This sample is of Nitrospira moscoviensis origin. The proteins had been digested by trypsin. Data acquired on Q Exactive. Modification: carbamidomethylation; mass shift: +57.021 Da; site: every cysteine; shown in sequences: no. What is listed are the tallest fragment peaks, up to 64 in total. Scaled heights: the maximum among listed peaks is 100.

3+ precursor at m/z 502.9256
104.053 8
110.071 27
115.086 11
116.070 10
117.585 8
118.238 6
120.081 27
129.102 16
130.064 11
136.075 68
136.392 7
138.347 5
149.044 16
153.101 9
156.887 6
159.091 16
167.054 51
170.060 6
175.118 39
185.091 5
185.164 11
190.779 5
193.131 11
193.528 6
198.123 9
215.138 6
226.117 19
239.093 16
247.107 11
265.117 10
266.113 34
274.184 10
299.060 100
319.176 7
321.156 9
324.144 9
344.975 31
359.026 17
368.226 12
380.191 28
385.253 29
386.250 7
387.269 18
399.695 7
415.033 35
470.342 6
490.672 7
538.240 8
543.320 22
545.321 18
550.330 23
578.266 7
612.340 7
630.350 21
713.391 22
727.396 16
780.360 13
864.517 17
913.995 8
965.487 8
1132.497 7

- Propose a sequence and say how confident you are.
  LEHWVDPSGTPIR
Chance of being right: 99%

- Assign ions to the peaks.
  110.071: immonium H
159.091: immonium W
175.118: y1
193.131: y3^2
215.138: a2
368.226: y3-NH3
380.191: b3
385.253: y3
538.240: HWVD internal
543.320: y5
612.340: y6-H2O
630.350: y6
727.396: y7
780.360: b6